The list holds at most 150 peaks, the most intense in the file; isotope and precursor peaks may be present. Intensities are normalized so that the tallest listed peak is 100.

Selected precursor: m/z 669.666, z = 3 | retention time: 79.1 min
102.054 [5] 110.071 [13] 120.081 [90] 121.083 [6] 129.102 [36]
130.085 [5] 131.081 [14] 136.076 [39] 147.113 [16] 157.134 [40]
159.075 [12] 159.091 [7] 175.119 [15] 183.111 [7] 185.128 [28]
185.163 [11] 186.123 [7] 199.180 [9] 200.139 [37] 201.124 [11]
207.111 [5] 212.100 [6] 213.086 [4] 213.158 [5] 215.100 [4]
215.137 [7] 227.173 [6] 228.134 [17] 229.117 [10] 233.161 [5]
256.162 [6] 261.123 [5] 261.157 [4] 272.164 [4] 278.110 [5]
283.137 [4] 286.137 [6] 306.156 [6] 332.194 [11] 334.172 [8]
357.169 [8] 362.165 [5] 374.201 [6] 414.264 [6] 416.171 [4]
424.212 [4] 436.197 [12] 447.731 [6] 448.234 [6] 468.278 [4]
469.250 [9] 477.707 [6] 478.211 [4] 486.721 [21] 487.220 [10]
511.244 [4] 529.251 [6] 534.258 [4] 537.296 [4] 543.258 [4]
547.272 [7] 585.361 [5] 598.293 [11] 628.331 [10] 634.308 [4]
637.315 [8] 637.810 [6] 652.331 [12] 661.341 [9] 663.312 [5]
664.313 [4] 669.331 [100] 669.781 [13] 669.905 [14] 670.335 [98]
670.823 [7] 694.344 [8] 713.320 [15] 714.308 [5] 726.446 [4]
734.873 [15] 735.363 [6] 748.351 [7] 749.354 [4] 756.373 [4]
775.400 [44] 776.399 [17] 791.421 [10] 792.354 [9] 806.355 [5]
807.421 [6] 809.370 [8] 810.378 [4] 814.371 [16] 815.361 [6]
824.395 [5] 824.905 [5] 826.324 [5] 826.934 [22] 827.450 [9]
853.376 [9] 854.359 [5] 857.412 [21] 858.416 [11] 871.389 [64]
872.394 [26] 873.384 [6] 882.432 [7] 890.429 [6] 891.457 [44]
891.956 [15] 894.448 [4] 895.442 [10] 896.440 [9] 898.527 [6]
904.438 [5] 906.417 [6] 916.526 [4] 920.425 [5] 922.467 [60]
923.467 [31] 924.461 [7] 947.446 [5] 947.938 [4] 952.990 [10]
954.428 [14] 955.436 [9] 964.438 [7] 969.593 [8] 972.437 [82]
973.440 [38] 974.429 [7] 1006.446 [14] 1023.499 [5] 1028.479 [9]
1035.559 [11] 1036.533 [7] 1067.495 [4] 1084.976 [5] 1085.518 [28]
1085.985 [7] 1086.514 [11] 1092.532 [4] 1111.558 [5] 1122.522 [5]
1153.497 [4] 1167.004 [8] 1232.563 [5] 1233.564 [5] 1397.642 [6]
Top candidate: LDGKDVFFLTGTDEHGQK
How sure: confident, 99%
Modified residues: none
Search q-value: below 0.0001
Stretches of unproven order: K4-D5, G16-Q17
Assigned peaks: 147.11: y1, 332.19: y3, 469.25: y4, 598.29: y5, 713.32: y6, 357.17: y6^2, 814.37: y7, 871.39: y8, 436.20: y8^2, 972.44: y9, 486.72: y9^2, 1085.52: y10, 543.26: y10^2, 947.45: y17^2, 229.12: b2, 286.14: b3, 529.25: b5, 628.33: b6, 775.40: b7, 922.47: b8, 1035.56: b9, 129.10: y1-18, 130.09: y1-17, 853.38: y8-18, 854.36: y8-17, 954.43: y9-18, 1067.50: y10-18, 534.26: y10-18^2, 511.24: b5-18, 306.16: b6-17^2, 201.12: a2, 131.08: int. TG-28, 159.08: int. TG, 186.12: int. GK, 215.10: int. DV, 215.14: int. LT, 102.05: imm E, 110.07: imm H, 120.08: imm F, 121.08: imm F iso1, 487.22: y9^2 iso1, 776.40: b7 iso1, 872.39: y8 iso1, 923.47: b8 iso1, 955.44: y9-18 iso1, 973.44: y9 iso1, 1086.51: y10 iso1

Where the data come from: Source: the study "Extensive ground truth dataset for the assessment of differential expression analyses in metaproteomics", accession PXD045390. FASP (pure cultures, matrix 1) or S-Trap (matrices 2, 3) lysis and tryptic digestion, C18 desalting; peptides mixed at defined ratios; 1 µg on 75 cm C18 nanoLC, 140 min gradient, Orbitrap Exploris 480 DDA top15. Proteins were subjected to digestion with trypsin. Tandem mass spectra were obtained on Orbitrap Exploris 480 by means of HCD fragmentation.